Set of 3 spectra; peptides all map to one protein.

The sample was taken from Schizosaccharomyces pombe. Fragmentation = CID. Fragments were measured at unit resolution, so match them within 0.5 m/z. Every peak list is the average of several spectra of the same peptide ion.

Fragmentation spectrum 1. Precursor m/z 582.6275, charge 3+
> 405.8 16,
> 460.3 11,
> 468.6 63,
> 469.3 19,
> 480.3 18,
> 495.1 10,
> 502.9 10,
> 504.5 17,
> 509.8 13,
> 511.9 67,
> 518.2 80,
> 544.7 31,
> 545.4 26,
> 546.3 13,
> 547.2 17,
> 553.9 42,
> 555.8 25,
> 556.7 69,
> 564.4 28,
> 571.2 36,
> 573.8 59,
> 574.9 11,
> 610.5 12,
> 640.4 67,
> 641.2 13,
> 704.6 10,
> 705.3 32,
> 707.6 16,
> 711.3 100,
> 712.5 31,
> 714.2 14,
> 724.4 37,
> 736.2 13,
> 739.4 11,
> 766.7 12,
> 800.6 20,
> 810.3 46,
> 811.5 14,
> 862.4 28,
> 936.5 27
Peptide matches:
* LFHIVNPDVAC(cam)FGEK - 99%
Assigned peaks:
ion	m/z
y(4)	480.3
y(5)	640.4
y(6)	711.3
y(7)	810.3
y(7)++	405.8
y(9)++	511.9
b(5)	610.5
b(6)	724.4
b(8)	936.5
b(8)++	468.6
b(9)++	518.2
b(10)++	553.9
b(12)++	707.6
b(13)++	736.2
b(14)++	800.6
y(9)-H2O++	502.9

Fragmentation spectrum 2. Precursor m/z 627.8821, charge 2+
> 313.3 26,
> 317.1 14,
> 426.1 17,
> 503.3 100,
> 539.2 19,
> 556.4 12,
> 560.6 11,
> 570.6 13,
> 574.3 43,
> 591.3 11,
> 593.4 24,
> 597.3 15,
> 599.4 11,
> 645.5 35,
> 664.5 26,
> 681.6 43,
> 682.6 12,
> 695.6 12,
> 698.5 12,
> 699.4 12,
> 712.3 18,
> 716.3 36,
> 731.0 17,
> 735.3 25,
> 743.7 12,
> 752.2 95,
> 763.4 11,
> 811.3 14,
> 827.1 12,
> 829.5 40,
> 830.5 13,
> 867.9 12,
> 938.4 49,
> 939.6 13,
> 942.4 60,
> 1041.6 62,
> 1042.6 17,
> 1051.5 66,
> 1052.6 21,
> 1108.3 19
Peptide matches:
* NVVILAAAWLGK - 99%
Assigned peaks:
ion	m/z
y(3)	317.1
y(4)	503.3
y(5)	574.3
y(6)	645.5
y(7)	716.3
y(8)	829.5
y(9)	942.4
y(10)	1041.6
b(3)	313.3
b(4)	426.1
b(5)	539.2
b(8)	752.2
b(9)	938.4
b(10)	1051.5
b(6)-NH3	593.4
b(8)-NH3	735.3
y(8) iso1	830.5
b(9) iso1	939.6
y(10) iso1	1042.6
b(10) iso1	1052.6

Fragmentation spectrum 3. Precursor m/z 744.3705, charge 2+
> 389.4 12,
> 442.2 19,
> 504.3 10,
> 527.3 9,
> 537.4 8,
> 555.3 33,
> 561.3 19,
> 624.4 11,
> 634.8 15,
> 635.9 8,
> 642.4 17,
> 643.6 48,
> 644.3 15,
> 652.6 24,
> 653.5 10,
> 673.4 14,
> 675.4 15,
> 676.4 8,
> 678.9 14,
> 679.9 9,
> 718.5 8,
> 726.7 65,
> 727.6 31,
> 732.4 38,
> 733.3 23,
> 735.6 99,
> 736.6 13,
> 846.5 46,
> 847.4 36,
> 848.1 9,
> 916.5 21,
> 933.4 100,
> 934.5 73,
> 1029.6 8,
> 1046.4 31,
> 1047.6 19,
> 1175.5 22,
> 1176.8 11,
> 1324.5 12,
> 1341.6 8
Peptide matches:
* LAQELSNGNGDLEK - 99%
Assigned peaks:
ion	m/z
y(3)	389.4
y(4)	504.3
y(5)	561.3
y(6)	675.4
y(7)	732.4
y(8)	846.5
y(9)	933.4
y(10)	1046.4
y(11)	1175.5
y(12)++	652.6
b(4)	442.2
b(5)	555.3
b(6)	642.4
b(13)	1341.6
b(5)-H2O	537.4
b(6)-H2O	624.4
b(13)-NH3	1324.5
a(5)	527.3
precursor-H2O++	735.6
y(6) iso1	676.4
y(7) iso1	733.3
y(9) iso1	934.5
y(10) iso1	1047.6

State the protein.
Pantoate--beta-alanine ligase (pan6, Q09673).

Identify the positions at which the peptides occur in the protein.
LFHIVNPDVACFGEK (137-151), LAQELSNGNGDLEK (211-224), NVVILAAAWLGK (260-271).

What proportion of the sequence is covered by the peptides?
covered=41; length=283 residues; coverage=14%